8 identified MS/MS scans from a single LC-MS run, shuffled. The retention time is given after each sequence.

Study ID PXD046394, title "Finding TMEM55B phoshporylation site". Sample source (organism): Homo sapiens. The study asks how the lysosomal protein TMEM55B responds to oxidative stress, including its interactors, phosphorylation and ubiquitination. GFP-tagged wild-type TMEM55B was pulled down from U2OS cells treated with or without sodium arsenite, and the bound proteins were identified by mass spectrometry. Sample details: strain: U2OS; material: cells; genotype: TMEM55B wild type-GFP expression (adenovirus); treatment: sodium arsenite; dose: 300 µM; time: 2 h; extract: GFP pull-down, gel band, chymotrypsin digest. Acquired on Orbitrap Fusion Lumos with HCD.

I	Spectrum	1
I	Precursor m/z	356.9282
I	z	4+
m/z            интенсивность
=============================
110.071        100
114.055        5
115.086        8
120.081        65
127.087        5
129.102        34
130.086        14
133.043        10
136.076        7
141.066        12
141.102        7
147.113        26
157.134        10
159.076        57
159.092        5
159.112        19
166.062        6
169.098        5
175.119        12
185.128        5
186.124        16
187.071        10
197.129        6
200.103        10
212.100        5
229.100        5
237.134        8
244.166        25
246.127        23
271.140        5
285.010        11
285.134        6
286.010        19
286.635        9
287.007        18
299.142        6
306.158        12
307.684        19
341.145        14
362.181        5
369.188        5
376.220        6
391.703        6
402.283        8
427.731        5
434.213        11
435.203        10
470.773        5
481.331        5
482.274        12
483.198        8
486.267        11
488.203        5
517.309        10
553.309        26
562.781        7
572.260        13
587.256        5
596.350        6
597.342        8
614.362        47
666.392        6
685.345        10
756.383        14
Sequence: DAPQDFHPDRVK - 0.99
Annotated peaks: 110.071 is immonium H, 120.081 is immonium F, 159.076 is a2+, 614.362 is y5+, 129.102 is y1-H2O+, 147.113 is y1+, 307.684 is y5++, 341.145 is internal-PQD, 130.086 is y1-NH3+, 517.309 is y4+, 187.071 is b2+, 402.283 is y3+, 141.102 is internal-AP-CO, 562.781 is y9-NH3++, 285.134 is internal-FH, 596.350 is y5-H2O+, 369.188 is internal-PDR, 169.098 is internal-AP
Further peaks fit a co-eluting peptide: LAQALHEMR (3+, m/z 356.86): 175.119 is y1+, 185.128 is b2+, 306.158 is y2+, 435.203 is y3+, 572.260 is y4+, 685.345 is y5+, 756.383 is y6+
Eluted at 21.1 min

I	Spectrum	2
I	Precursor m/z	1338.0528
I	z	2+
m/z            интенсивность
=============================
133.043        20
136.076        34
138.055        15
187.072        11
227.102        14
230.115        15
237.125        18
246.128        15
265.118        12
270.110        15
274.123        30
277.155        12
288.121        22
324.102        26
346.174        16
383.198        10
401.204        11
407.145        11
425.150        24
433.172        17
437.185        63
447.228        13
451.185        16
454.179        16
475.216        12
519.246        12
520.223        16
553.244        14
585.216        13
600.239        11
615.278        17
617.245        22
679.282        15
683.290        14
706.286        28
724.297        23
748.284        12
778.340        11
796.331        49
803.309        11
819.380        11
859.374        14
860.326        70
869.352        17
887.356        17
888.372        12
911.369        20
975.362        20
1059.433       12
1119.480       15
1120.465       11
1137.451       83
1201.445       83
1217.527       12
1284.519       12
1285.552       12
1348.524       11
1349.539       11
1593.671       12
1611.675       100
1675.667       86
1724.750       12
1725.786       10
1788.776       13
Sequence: GETYC(cam)LYLPETFPEDGGEYM(ox)C(cam)K - 0.99
Annotated peaks: 1611.675 is y14-CH4SO+, 1675.667 is y14+, 1201.445 is y10+, 1137.451 is y10-CH4SO+, 860.326 is y7+, 437.185 is internal-YC(cam)L, 796.331 is y7-CH4SO+, 136.076 is immonium Y, 706.286 is b6-H2O+, 425.150 is internal-TYC(cam), 724.297 is b6+, 288.121 is b3+, 617.245 is y4+, 133.043 is immonium C(cam), 975.362 is y8+, 869.352 is b7-H2O+, 433.172 is b4-H2O+, 887.356 is b7+, 454.179 is y3+, 346.174 is internal-TFP, 451.185 is b4+, 270.110 is b3-H2O+, 859.374 is a7+, 553.244 is y4-CH4SO+, 585.216 is internal-PEDGGE, 1788.776 is y15+, 1284.519 is y11-CH4SO+, 1724.750 is y15-CH4SO+, 803.309 is y6+, 1349.539 is y11+ M+1, 1348.524 is y11+, 187.072 is b2+
Eluted at 34.9 min

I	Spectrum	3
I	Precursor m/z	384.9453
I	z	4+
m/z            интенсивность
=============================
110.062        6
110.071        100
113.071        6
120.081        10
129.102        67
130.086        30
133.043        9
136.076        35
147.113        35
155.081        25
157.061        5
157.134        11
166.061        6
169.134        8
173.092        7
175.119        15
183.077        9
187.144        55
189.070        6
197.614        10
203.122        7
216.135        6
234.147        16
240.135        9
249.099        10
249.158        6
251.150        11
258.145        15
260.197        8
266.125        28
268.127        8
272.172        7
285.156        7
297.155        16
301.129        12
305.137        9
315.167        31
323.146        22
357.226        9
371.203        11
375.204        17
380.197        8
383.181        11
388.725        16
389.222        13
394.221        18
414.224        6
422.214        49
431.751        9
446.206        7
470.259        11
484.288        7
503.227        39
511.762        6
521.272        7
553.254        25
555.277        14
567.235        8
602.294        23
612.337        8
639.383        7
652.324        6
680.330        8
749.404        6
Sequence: EAINSC(cam)LHQIHSK - 0.99
Annotated peaks: 110.071 is immonium H, 129.102 is y1-H2O+, 147.113 is y1+, 315.167 is internal-INS, 130.086 is y1-NH3+, 375.204 is y6++, 234.147 is y2+, 297.155 is internal-INS-H2O, 555.277 is y9++, 371.203 is y3+, 431.751 is y7++, 133.043 is immonium C(cam), 183.077 is b2-H2O+, 612.337 is y5+, 173.092 is a2+, 484.288 is y4+, 652.324 is b11++, 749.404 is y6+, 216.135 is y2-H2O+, 511.762 is y8++
Eluted at 20.7 min

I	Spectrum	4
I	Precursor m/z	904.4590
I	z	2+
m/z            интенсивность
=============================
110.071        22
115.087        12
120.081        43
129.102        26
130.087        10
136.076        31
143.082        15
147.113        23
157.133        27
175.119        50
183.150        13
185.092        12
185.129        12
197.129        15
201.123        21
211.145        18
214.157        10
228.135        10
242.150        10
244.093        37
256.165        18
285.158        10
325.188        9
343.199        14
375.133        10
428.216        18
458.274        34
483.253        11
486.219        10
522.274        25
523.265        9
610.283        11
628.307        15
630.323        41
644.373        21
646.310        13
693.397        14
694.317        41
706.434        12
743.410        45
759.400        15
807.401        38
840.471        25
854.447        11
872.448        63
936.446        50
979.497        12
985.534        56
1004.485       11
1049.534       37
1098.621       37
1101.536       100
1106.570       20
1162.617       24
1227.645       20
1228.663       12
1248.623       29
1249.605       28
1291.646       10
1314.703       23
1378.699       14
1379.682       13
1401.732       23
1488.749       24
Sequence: AALSSSELLELGDSLM(ox)R - 0.99
Annotated peaks: 872.448 is y8-CH4SO+, 985.534 is y9-CH4SO+, 936.446 is y8+, 175.119 is y1+, 743.410 is y7-CH4SO+, 694.317 is y6+, 630.323 is y6-CH4SO+, 807.401 is y7+, 1098.621 is y10-CH4SO+, 1049.534 is y9+, 458.274 is y4-CH4SO+, 522.274 is y4+, 1488.749 is y14-CH4SO+, 1162.617 is y10+, 1401.732 is y13-CH4SO+, 256.165 is b3+, 759.400 is b8+, 143.082 is b2+, 343.199 is b4+, 1378.699 is y12+, 646.310 is b7+, 115.087 is a2+, 854.447 is b9-H2O+, 1291.646 is y11+, 325.188 is b4-H2O+
Further peaks fit a co-eluting peptide: AIQDMFPNMDQEVIR (2+, m/z 903.93): 185.129 is b2+, 428.216 is b4+, 644.373 is y5+, 1004.485 is y8+, 1101.536 is y9+
Eluted at 35.2 min

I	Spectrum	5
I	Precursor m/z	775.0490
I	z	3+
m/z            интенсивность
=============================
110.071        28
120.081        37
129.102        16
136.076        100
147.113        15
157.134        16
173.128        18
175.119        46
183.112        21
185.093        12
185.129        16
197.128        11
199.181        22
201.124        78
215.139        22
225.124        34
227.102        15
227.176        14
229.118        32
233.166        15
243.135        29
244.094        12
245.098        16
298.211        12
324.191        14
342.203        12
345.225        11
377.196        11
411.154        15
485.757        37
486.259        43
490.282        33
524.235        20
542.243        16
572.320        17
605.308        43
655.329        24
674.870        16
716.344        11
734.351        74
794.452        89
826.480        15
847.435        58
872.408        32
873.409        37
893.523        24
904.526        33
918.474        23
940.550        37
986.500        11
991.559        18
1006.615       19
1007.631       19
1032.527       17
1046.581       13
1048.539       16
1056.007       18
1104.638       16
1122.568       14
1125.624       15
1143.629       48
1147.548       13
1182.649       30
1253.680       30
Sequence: EVLLLHNNDQDNALEDLMAR - 0.99
Annotated peaks: 201.124 is a2+, 734.351 is y6+, 847.435 is y7+, 175.119 is y1+, 605.308 is y5+, 490.282 is y4+, 229.118 is b2+, 110.071 is immonium H, 918.474 is y8+, 1048.539 is b9+, 324.191 is b3-H2O+, 1147.548 is y10+, 342.203 is b3+, 716.344 is y6-H2O+, 377.196 is y3+
Further peaks fit a co-eluting peptide: DPESLLVPAPLSGPR (2+, m/z 774.42): 542.243 is b5+, 655.329 is b6+, 794.452 is y8+, 893.523 is y9+
Eluted at 34.3 min

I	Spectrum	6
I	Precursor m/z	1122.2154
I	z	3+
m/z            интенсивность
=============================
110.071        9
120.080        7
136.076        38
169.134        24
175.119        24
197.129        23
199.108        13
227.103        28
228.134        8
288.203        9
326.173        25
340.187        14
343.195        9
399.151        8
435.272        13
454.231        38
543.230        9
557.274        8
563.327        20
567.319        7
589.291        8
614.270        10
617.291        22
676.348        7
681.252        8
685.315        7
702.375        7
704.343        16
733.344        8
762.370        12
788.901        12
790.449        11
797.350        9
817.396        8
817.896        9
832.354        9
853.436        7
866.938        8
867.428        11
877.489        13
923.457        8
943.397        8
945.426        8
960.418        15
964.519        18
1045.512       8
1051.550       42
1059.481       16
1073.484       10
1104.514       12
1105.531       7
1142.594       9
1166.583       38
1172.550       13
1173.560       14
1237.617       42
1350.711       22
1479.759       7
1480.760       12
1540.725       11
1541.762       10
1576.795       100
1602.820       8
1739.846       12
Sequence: VQGYEGYYVLPVEQYPELADSSSNIQFLR - 0.99
Annotated peaks: 1576.795 is y14+, 1051.550 is y9+, 1237.617 is y11+, 454.231 is internal-PVEQ, 136.076 is immonium Y, 1166.583 is y10+, 227.103 is internal-PE, 326.173 is internal-PVE, 175.119 is y1+, 169.134 is internal-PV-CO, 197.129 is internal-PV, 1350.711 is y12+, 617.291 is internal-PVEQY, 563.327 is y4+, 964.519 is y8+, 1059.481 is b9+, 960.418 is b8+, 1173.560 is b10+ M+1, 340.187 is internal-PEL, 199.108 is internal-PE-CO, 1172.550 is b10+, 435.272 is y3+, 877.489 is y7+, 788.901 is y14++, 1739.846 is y15+, 1480.760 is y13+ M+1, 1540.725 is y26++, 790.449 is y6+, 797.350 is b7+, 288.203 is y2+, 228.134 is b2+, 943.397 is b8-NH3+, 120.080 is immonium F, 1479.759 is y13+
Eluted at 39.1 min

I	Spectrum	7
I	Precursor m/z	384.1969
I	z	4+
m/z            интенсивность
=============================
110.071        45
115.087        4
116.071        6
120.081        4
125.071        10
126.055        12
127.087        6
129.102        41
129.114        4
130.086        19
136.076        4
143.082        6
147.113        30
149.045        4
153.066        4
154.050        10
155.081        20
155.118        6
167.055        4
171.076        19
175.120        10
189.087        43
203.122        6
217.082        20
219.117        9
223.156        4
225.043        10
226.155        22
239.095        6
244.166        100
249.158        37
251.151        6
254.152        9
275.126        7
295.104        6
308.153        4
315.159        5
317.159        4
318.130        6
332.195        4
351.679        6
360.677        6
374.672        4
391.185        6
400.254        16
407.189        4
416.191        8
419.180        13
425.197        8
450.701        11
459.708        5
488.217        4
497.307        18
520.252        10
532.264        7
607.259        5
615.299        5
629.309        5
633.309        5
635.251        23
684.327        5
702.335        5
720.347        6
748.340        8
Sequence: SEGSHHITSTPGVPK - 0.99
Annotated peaks: 244.166 is y2+, 110.071 is immonium H, 189.087 is a2+, 129.102 is y1-H2O+, 249.158 is y5++, 147.113 is y1+, 635.251 is b6+, 226.155 is y2-H2O+, 217.082 is b2+, 155.081 is internal-PG, 130.086 is y1-NH3+, 497.307 is y5+, 400.254 is y4+, 419.180 is internal-GSHH, 254.152 is internal-PGV, 416.191 is b8-H2O++, 425.197 is b8++, 748.340 is b7+, 275.126 is internal-HH, 251.151 is internal-HI, 720.347 is a7+, 318.130 is b6++, 127.087 is internal-PG-CO, 607.259 is a6+, 459.708 is b9-H2O++, 223.156 is internal-HI-CO, 374.672 is b7++
Eluted at 19.5 min

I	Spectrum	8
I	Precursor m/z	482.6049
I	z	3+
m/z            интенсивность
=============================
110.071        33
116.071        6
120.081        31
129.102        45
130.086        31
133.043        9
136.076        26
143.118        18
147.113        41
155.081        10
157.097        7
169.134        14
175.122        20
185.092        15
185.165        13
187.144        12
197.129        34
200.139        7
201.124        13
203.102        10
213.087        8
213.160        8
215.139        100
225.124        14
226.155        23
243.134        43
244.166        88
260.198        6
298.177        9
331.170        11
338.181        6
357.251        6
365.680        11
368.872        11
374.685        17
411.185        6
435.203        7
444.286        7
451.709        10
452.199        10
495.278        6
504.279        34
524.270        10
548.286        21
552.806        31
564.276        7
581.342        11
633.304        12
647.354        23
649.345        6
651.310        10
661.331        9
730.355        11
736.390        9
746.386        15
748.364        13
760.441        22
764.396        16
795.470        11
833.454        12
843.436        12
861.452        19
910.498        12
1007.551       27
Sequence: ELVPPDTLHSLPK - 0.99
Annotated peaks: 215.139 is a2+, 244.166 is y2+, 129.102 is y1-H2O+, 243.134 is b2+, 147.113 is y1+, 504.279 is y9++, 197.129 is internal-VP, 110.071 is immonium H, 552.806 is y10++, 130.086 is y1-NH3+, 1007.551 is y9+, 226.155 is y2-H2O+, 185.092 is internal-PD-CO, 225.124 is b2-H2O+, 169.134 is internal-VP-CO, 185.165 is internal-LV-CO, 201.124 is internal-SL, 910.498 is y8+, 368.872 is y10+++, 581.342 is y5+, 795.470 is y7+, 651.310 is internal-PDTLHS, 524.270 is internal-PPDTL, 661.331 is internal-PPDTLH, 298.177 is internal-SLP, 213.087 is internal-PD, 213.160 is internal-LV, 444.286 is y4+, 564.276 is internal-PDTLH, 495.278 is y9-H2O++, 338.181 is internal-LHS, 411.185 is internal-PPDT, 357.251 is y3+
Further peaks fit a co-eluting peptide: TTLVIMER (2+, m/z 481.77): 203.102 is b2+, 435.203 is y3+, 548.286 is y4+, 647.354 is y5+, 760.441 is y6+
Eluted at 27.5 min